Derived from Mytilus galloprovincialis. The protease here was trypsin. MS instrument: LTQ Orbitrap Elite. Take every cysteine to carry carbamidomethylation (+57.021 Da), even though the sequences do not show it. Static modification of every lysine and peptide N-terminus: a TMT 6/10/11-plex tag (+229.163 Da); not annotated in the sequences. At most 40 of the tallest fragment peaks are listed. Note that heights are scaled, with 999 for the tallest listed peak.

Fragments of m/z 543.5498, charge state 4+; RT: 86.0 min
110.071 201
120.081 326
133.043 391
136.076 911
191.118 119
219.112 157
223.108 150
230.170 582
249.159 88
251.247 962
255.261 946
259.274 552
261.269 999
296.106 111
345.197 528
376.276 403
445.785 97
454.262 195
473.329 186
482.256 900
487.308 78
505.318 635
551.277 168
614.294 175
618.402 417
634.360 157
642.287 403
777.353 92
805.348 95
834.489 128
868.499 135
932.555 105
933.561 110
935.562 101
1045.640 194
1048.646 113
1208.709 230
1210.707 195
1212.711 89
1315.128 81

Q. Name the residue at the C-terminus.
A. K = lysine.

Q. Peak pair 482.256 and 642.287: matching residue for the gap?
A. That is a gap of 160.031, so it matches cysteine (C) with carbamidomethylation (residue mass 160.031).

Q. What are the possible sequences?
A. DHCYYLVKEEK
How sure: very high

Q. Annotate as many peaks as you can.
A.
376.276,y1
505.318,y2
634.360,y3
345.197,b1
482.256,b2
642.287,b3
805.348,b4
487.308,y2-H2O
454.262,a2
614.294,a3
777.353,a4
110.071,immonium H
133.043,immonium C(cam)
136.076,immonium Y
230.170,intact tag